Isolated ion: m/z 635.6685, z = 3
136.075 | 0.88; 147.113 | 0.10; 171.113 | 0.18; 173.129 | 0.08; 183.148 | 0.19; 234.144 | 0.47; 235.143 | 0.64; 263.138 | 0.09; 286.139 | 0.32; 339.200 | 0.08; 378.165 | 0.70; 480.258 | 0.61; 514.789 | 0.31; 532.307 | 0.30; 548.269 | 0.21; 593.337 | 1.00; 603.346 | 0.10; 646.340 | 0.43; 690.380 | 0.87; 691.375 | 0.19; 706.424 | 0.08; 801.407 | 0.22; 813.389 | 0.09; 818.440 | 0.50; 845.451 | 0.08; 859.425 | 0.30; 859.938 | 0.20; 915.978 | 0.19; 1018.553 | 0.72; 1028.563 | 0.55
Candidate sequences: {"VYDVAVETPLQSAGQLSK": 0.99}
Precursor error: -2.9 ppm; Cleavages seen: 10 of 17; Protein match: L-threonine dehydratase (ilvA-II, Q88CN1); Position in protein: 14-31; Species: Pseudomonas putida
Fragment matches: 147.113: y1 | 234.144: y2 | 532.307: y5 | 603.346: y6 | 690.380: y7 | 818.440: y8 | 1028.563: y10 | 514.789: y10++ | 263.138: b2 | 378.165: b3 | 548.269: b5 | 801.407: y8-NH3 | 859.425: b8-H2O | 235.143: a2 | 171.113: internal-VA | 286.139: internal-DVA | 339.200: internal-PLQ | 136.075: imm Y

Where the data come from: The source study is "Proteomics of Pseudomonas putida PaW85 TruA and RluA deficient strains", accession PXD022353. Source organism: Pseudomonas putida KT2440. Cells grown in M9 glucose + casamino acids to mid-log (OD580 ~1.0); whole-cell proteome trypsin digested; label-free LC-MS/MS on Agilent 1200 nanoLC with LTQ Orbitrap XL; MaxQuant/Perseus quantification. The sample: strain: PaW85 (KT2440 isogenic); material: whole cells; genotype: truA deletion; medium: M9 glucose + casamino acids; time: mid-log phase. Protease: trypsin. Run on LTQ Orbitrap XL.